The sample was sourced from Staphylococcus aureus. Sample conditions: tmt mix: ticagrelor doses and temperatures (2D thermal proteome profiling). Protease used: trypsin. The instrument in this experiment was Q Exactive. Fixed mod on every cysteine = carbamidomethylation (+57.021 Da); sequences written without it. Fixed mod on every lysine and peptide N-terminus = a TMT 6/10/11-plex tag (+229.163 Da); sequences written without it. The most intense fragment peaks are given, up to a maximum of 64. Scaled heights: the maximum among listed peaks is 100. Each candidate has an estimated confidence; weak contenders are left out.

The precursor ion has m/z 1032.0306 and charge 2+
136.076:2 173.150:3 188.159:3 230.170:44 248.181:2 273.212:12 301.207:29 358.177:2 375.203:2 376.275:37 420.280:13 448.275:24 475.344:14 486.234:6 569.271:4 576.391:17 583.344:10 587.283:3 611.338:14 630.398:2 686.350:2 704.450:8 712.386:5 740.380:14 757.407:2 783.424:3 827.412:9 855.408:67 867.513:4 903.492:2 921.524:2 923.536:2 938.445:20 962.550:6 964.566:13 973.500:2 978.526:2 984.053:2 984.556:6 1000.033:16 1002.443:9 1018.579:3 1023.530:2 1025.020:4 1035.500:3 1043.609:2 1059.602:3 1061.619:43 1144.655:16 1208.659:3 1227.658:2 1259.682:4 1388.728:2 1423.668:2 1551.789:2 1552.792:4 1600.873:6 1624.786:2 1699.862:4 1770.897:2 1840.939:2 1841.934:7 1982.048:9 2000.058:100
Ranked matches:
1) AFYEDM[+15.9949]PPYQTVK (99%)
PTMs: oxidation on M6
Chemical formula: C90[13C]8H145N17[15N]2O27S
Theoretical neutral mass: 2062.0487 Da
Precursor error: -1.0 ppm
Share of listed intensity explained: 71%
Residues the ladder does not order: none
Peak labels: 136.076 Imm-Y, 230.170 whole tag, 273.212 a1+, 301.207 b1+, 358.177 int(PPY), 376.275 y1+, 420.280 a2+, 448.275 b2+, 475.344 y2+, 486.234 int(PPYQ), 576.391 y3+, 583.344 a3+, 587.283 int(PPYQT), 611.338 b3+, 686.350 int(PPYQTV), 704.450 y4+, 712.386 a4+, 740.380 b4+, 827.412 a5+, 855.408 b5+, 867.513 y5+, 938.445 b6-CH4SO+, 964.566 y6+, 1000.033 prec-CH4SO++, 1002.443 b6+, 1035.500 b7-CH4SO+, 1043.609 y7-H2O+, 1061.619 y7+, 1144.655 y8-CH4SO+, 1208.659 y8+, 1259.682 y9-CH4SO+, 1388.728 y10-CH4SO+, 1423.668 b10-CH4SO+, 1551.789 y11-CH4SO+